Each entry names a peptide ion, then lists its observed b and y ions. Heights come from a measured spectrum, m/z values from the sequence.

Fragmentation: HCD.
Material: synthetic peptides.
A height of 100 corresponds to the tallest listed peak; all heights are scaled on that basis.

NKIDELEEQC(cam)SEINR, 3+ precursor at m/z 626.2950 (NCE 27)
1) 175.12 (rel. 8) (y1)
2) 243.15 (rel. 12) (b2)
3) 289.16 (rel. 27) (y2)
4) 300.65 (rel. 3) (b5++)
5) 356.23 (rel. 11) (b3)
6) 389.68 (rel. 18) (y6++)
7) 402.25 (rel. 33) (y3)
8) 421.72 (rel. 9) (b7++)
9) 453.71 (rel. 9) (y7++)
10) 471.26 (rel. 15) (b4)
11) 486.24 (rel. 11) (b8++)
12) 518.23 (rel. 3) (y8++)
13) 531.29 (rel. 24) (y4)
14) 550.27 (rel. 8) (b9++)
15) 600.30 (rel. 42) (b5)
16) 618.32 (rel. 100) (y5)
17) 630.28 (rel. 9) (b10++)
18) 639.29 (rel. 5) (y10++)
19) 713.38 (rel. 44) (b6)
20) 761.33 (rel. 8) (y12++)
21) 778.35 (rel. 91) (y6)
22) 842.43 (rel. 47) (b7)
23) 881.92 (rel. 2) (y14++)
24) 906.41 (rel. 27) (y7)
25) 971.47 (rel. 21) (b8)
26) 1035.45 (rel. 17) (y8)
27) 1099.53 (rel. 11) (b9)
28) 1164.49 (rel. 3) (y9)
29) 1259.56 (rel. 2) (b10)

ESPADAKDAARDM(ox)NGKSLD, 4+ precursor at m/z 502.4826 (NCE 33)
1) 134.04 (rel. 38) (y1)
2) 217.08 (rel. 13) (b2)
3) 247.13 (rel. 17) (y2)
4) 334.16 (rel. 4) (y3)
5) 462.26 (rel. 3) (y4)
6) 479.56 (rel. 14) (y13+++)
7) 503.24 (rel. 55) (y14+++)
8) 519.28 (rel. 9) (y5)
9) 541.59 (rel. 43) (y15+++)
10) 561.76 (rel. 18) (y10++)
11) 565.27 (rel. 84) (y16+++)
12) 597.28 (rel. 43) (y11++)
13) 597.62 (rel. 100) (y17+++)
14) 626.63 (rel. 9) (y18+++)
15) 654.80 (rel. 71) (y12++)
16) 718.84 (rel. 17) (y13++)
17) 754.36 (rel. 9) (y14++)
18) 780.36 (rel. 6) (y7)
19) 811.88 (rel. 18) (y15++)
20) 847.39 (rel. 13) (y16++)
21) 1122.52 (rel. 3) (y10)

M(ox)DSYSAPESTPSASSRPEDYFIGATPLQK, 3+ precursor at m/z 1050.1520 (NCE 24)
1) 263.07 (rel. 10) (b2)
2) 350.10 (rel. 7) (b3)
3) 485.31 (rel. 5) (y4)
4) 513.16 (rel. 3) (b4)
5) 600.20 (rel. 3) (b5)
6) 671.23 (rel. 11) (b6)
7) 714.41 (rel. 2) (y7)
8) 827.50 (rel. 1) (y8)
9) 904.96 (rel. 3) (y16++)
10) 1032.52 (rel. 22) (y19++)
11) 1083.05 (rel. 6) (y20++)
12) 1085.41 (rel. 2) (b10)
13) 1126.56 (rel. 6) (y21++)
14) 1137.63 (rel. 2) (y10)
15) 1191.08 (rel. 3) (y22++)
16) 1239.61 (rel. 100) (y23++)
17) 1275.13 (rel. 16) (y24++)
18) 1318.65 (rel. 20) (y25++)
19) 1400.18 (rel. 7) (y26++)
20) 1443.69 (rel. 3) (y27++)

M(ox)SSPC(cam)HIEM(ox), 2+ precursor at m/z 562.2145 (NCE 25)
1) 166.05 (rel. 50) (y1)
2) 235.07 (rel. 76) (b2)
3) 295.10 (rel. 16) (y2)
4) 322.11 (rel. 20) (b3)
5) 401.66 (rel. 15) (y6++)
6) 408.18 (rel. 4) (y3)
7) 415.17 (rel. 2) (b7++)
8) 445.18 (rel. 8) (y7++)
9) 479.69 (rel. 17) (b8++)
10) 488.70 (rel. 1) (y8++)
11) 545.24 (rel. 10) (y4)
12) 579.19 (rel. 2) (b5)
13) 705.27 (rel. 5) (y5)
14) 716.25 (rel. 8) (b6)
15) 802.32 (rel. 100) (y6)
16) 829.33 (rel. 15) (b7)
17) 889.35 (rel. 49) (y7)
18) 958.38 (rel. 34) (b8)
19) 976.39 (rel. 15) (y8)

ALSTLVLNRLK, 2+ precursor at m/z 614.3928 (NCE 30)
1) 147.11 (rel. 40) (y1)
2) 185.13 (rel. 53) (b2)
3) 260.20 (rel. 7) (y2)
4) 272.16 (rel. 14) (b3)
5) 371.75 (rel. 8) (y6++)
6) 373.21 (rel. 20) (b4)
7) 416.30 (rel. 5) (y3)
8) 428.29 (rel. 13) (y7++)
9) 478.82 (rel. 21) (y8++)
10) 484.80 (rel. 6) (b9++)
11) 486.29 (rel. 15) (b5)
12) 522.33 (rel. 95) (y9++)
13) 530.34 (rel. 36) (y4)
14) 578.87 (rel. 20) (y10++)
15) 585.36 (rel. 6) (b6)
16) 643.42 (rel. 86) (y5)
17) 742.49 (rel. 100) (y6)
18) 855.58 (rel. 45) (y7)
19) 956.63 (rel. 25) (y8)
20) 968.59 (rel. 5) (b9)
21) 1043.66 (rel. 64) (y9)
22) 1081.67 (rel. 4) (b10)